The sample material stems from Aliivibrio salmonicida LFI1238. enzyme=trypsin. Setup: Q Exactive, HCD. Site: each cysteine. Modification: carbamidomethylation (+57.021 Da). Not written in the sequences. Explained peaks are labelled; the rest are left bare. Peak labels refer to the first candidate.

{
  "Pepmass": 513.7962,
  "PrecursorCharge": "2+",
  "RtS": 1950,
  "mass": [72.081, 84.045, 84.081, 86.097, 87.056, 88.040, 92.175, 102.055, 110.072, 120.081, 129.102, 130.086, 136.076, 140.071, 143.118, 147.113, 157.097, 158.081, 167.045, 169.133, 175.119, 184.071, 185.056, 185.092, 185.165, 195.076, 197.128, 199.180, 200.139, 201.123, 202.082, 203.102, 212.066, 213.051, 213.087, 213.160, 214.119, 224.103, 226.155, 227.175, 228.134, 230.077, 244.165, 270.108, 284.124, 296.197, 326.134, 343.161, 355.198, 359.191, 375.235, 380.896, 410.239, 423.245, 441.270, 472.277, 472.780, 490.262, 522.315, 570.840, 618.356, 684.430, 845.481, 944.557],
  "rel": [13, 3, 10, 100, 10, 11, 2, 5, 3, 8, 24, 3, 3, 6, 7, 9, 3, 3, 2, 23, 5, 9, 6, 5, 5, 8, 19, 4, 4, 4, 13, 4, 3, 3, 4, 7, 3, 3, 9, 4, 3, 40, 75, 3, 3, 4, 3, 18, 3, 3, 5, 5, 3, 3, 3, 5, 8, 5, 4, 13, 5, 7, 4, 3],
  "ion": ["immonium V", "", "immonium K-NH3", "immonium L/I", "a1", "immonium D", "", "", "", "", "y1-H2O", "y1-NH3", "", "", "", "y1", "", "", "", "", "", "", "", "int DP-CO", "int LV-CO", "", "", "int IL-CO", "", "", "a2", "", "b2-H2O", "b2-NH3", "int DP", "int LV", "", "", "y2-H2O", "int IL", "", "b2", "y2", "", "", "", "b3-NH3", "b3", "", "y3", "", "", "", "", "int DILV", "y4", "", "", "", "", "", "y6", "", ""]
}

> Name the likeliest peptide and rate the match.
{"NDILVLDPK": "almost certain"}

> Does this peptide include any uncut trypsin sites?
No.

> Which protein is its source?
Protein HflC (hflC, B6EMQ4), residues 272 to 280.

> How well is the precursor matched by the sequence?
The m/z calculates to 513.7951, so the error is +2.1 ppm.

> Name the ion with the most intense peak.
It is immonium L/I at m/z 86.097: the immonium ion of leucine or isoleucine.